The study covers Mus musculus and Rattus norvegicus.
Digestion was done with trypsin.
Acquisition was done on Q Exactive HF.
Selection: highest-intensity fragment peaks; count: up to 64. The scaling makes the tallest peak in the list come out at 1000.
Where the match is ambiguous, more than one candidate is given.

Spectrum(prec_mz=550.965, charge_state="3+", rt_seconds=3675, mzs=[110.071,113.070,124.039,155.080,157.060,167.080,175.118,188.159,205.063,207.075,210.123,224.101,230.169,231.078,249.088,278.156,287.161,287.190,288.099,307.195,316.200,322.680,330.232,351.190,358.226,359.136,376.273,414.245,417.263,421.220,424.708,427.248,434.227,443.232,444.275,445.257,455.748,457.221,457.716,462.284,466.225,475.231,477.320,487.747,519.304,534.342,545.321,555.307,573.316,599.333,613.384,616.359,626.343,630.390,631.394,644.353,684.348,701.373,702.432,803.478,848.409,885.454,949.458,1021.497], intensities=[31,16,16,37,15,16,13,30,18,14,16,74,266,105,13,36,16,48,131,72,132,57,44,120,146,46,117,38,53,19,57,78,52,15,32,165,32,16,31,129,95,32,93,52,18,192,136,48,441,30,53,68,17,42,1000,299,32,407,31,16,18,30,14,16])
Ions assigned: 376.273 = y1, 477.320 = y2, 534.342 = y3, 631.394 = y4, 316.200 = y4^2, 702.432 = y5, 803.478 = y6, 287.190 = b1, 358.226 = b2, 445.257 = b3, 573.316 = b4, 644.353 = b5, 701.373 = b6, 848.409 = b7, 949.458 = b8, 613.384 = y4-H2O, 307.195 = y4-H2O^2, 427.248 = b3-H2O, 555.307 = b4-H2O, 626.343 = b5-H2O, 684.348 = b6-NH3, 885.454 = b8-CH4SO, 330.232 = a2, 417.263 = a3, 545.321 = a4, 616.359 = a5, 155.080 = PG internal, 205.063 = GM[Oxidation] internal, 231.078 = M[Oxidation]T-H2O internal, 249.088 = M[Oxidation]T internal, 230.169 = tag ion
Likeliest peptide: [TMT6plex]-GASQAGM[Oxidation]TAPGTK[TMT6plex]
ID confidence: 0.99
Modifications: a TMT 6/10/11-plex tag on the N-terminus, oxidation on M7 and a TMT 6/10/11-plex tag on K13
Formula: C63[13C]8H121N17[15N]2O23S
Calculated mass: 1649.8813 Da
Intensity explained: 76%
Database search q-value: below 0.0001
Residues whose order the peaks leave open: none